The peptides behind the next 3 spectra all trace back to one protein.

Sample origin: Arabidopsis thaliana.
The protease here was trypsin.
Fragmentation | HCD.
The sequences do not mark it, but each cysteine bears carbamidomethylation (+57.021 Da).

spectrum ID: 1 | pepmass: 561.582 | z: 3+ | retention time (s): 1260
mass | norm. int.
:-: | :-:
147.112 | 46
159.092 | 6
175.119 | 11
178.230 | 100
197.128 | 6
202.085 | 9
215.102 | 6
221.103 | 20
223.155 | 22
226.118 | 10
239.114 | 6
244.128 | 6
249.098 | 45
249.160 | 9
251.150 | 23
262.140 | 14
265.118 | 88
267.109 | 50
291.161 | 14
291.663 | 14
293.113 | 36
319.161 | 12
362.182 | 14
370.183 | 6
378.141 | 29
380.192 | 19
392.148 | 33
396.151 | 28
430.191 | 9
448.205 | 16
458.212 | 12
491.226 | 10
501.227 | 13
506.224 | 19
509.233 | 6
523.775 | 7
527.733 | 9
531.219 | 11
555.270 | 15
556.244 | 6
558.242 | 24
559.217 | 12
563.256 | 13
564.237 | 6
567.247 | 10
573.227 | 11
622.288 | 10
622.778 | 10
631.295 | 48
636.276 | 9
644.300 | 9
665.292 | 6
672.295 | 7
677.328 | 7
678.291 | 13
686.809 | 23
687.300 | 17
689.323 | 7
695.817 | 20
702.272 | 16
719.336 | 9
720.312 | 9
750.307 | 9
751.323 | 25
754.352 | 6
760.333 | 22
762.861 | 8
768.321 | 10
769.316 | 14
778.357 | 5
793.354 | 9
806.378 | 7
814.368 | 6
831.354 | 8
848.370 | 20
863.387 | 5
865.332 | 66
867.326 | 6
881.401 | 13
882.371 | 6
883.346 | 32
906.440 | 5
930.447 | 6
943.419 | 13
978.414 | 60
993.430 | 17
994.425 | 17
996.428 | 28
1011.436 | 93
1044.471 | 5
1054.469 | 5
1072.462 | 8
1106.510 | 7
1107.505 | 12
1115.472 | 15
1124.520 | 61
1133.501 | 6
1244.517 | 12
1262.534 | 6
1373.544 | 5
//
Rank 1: YEEHLYERDEGDK
Assignment confidence: high
Annotation:
1011.436,y8
265.118,a2
1124.520,y9
631.295,y10++
147.112,y1
293.113,b2
378.141,EEH-H2O internal
396.151,EEH internal
751.323,y12-H2O++
686.809,y11-H2O++
760.333,y12++
695.817,y11++
848.370,y7
506.224,y8++
380.192,EHL internal
687.300,y11-NH3++
994.425,y8-NH3
993.430,y8-H2O
448.205,y4
262.140,y2
362.182,EHL-H2O internal
559.217,b4
319.161,y3
1107.505,y9-NH3
531.219,a4
622.778,y10-NH3++
622.288,y10-H2O++
430.191,y4-H2O
719.336,y6
644.300,a5
831.354,y7-NH3
672.295,b5
1106.510,y9-H2O
509.233,EEHL internal
564.237,YERD internal
244.128,y2-H2O

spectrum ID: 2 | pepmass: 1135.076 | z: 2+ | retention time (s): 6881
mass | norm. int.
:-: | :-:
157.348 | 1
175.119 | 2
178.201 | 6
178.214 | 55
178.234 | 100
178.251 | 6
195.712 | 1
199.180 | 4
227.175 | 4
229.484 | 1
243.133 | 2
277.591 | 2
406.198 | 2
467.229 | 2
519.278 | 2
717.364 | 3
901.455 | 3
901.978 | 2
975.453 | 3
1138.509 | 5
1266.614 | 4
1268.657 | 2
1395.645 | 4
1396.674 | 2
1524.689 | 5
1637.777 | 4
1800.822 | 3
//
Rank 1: LLLEYLEEKYEEHLYER
Assignment confidence: high
Annotation:
1138.509,y8
1524.689,y11
199.180,a2
1395.645,y10
1266.614,y9
227.175,b2
1637.777,y12
717.364,y5
1800.822,y13
975.453,y7
901.978,b14++
175.119,y1
467.229,y3

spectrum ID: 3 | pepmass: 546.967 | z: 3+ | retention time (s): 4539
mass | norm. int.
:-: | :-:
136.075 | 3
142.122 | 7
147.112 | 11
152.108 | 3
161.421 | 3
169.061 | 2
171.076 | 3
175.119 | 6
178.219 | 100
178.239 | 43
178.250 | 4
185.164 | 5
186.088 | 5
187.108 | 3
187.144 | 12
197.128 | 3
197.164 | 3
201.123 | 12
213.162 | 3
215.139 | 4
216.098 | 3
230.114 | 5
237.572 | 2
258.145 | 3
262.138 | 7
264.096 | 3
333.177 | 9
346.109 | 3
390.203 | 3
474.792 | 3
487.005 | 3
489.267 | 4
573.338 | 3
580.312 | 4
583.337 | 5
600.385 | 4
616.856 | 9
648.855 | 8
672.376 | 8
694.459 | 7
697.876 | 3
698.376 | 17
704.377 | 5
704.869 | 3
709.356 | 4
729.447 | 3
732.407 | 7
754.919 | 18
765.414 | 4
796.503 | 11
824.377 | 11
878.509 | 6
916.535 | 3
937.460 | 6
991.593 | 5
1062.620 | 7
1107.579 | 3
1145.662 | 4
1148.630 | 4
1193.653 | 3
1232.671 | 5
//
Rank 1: LTQSM(+15.99)AIIRYIADK
Assignment confidence: high
Annotation:
187.144,a2
147.112,y1
616.856,y11-CH4SO++
333.177,y3
648.855,y11++
1062.620,y9
262.138,y2
878.509,y7
991.593,y8
704.377,y12-NH3++
765.414,y6
215.139,b2
1145.662,y10-CH4SO
197.128,b2-H2O
1193.653,b10
136.075,Y immonium

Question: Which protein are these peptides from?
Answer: Glutathione S-transferase class-mu 26 kDa isozyme (P08515, Schistosoma japonicum).

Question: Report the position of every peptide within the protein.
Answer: LLLEYLEEKYEEHLYER (19-35), YEEHLYERDEGDK (28-40), LTQSMAIIRYIADK (65-78).

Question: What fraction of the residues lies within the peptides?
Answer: Residue count: 36 covered of 218 total (17%).